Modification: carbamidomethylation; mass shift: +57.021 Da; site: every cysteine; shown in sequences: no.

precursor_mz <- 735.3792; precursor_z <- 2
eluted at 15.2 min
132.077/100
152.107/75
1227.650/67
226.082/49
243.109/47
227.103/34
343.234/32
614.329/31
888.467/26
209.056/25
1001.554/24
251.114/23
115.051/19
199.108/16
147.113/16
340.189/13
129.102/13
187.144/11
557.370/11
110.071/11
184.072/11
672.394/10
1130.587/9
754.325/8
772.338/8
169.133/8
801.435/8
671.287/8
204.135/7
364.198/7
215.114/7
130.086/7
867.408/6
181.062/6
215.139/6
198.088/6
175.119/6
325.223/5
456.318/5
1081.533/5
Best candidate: NQPELSEDTIK[Crotonyl]K
Estimated probability: 99%
Other contenders: nothing close
Theoretical neutral mass: 1468.7409 Da | Error: +2.0 ppm | Bond coverage: 10 of 11 | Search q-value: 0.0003 | Source protein: Phosphoenolpyruvate carboxylase (ppc, Q8X743) | Position in protein: 113-124 | Organism: Escherichia coli | Residues the ladder does not order: N1-Q2
Ion assignments:
132.077/100 <none>
152.107/75 <none>
1227.650/67 <y10>
226.082/49 <b2-NH3>
243.109/47 <b2>
227.103/34 <internal-PE>
343.234/32 <y2>
614.329/31 <y10++>
888.467/26 <y7>
209.056/25 <none>
1001.554/24 <y8>
251.114/23 <none>
115.051/19 <none>
199.108/16 <internal-PE-CO>
147.113/16 <y1>
340.189/13 <internal-PEL>
129.102/13 <y1-H2O>
187.144/11 <internal-TI-CO>
557.370/11 <y4>
110.071/11 <none>
184.072/11 <none>
672.394/10 <y5>
1130.587/9 <y9>
754.325/8 <none>
772.338/8 <none>
169.133/8 <none>
801.435/8 <y6>
671.287/8 <internal-PELSED>
204.135/7 <none>
364.198/7 <none>
215.114/7 <a2>
130.086/7 <y1-NH3>
867.408/6 <none>
181.062/6 <none>
215.139/6 <internal-TI>
198.088/6 <none>
175.119/6 <none>
325.223/5 <y2-H2O>
456.318/5 <y3>
1081.533/5 <none>

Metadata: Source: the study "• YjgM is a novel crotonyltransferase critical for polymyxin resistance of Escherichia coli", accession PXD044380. In terms of species, the sample is from Escherichia coli. Conditions of this sample: material: whole-cell protein; genotype: wild type; extract: crotonyl-lysine peptide enrichment. The digest was prepared with trypsin. The instrument was Q Exactive, and the fragmentation method was HCD.